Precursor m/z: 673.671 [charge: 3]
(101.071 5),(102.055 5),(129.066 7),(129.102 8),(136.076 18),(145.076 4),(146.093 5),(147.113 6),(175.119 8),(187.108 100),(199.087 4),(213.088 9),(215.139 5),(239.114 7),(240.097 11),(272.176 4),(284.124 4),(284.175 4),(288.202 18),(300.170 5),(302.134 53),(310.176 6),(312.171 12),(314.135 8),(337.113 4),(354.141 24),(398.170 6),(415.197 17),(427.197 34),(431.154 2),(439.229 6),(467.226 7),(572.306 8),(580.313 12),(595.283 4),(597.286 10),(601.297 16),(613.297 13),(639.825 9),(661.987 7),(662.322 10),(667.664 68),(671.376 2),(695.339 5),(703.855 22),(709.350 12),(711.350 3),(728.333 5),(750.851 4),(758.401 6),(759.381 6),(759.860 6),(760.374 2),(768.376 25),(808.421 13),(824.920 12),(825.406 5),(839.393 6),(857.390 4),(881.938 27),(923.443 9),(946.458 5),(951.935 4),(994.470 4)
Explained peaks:
| m/z | ion |
|---|---|
| 175.119 | y1 +R |
| 288.202 | y2 +L |
| 580.313 | y4 +YE |
| 709.350 | y5 +E |
| 808.421 | y6 +V |
| 923.443 | y7 +D |
| 639.825 | y10(2+) +RQA |
| 703.855 | y11(2+) +Q |
| 768.376 | y12(2+) +E |
| 824.920 | y13(2+) +L |
| 881.938 | y14(2+) +N |
| 613.297 | b5 |
| 695.339 | y11-NH3(2+) |
| 759.860 | y12-NH3(2+) |
| 239.114 | b2-H2O |
| 240.097 | b2-NH3 |
| 354.141 | b3-NH3 |
| 467.226 | b4-NH3 |
| 595.283 | b5-H2O |
| 597.286 | b10-H2O(2+) |
| 711.350 | b12-H2O(2+) |
| 857.390 | b14-H2O(2+) |
| 101.071 | a1 |
| 667.664 | precursor-H2O(3+) |
| 102.055 | immonium E |
| 136.076 | immonium Y |
Proposed sequence: QQNLEQRQADVEYELR, 99%
PTMs: none
Molecular formula: C84H135N27O31
Monoisotopic mass: 2017.9817 Da
Cleavages seen: 11 of 15
Protein match: MICAL-like protein 1 (MICALL1, Q8N3F8)
Residues: 748-763
Protein's organism: Homo sapiens
Order not fixed by the main ion series: R7-A9, Y13-E14

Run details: The sample is from Homo sapiens. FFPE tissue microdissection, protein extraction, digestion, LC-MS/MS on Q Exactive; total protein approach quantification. Sample conditions: material: colorectal tissue, microdissected cells (FFPE); clinical group: adenoma. The peptides result from digestion with trypsin. Precursors were fragmented using HCD.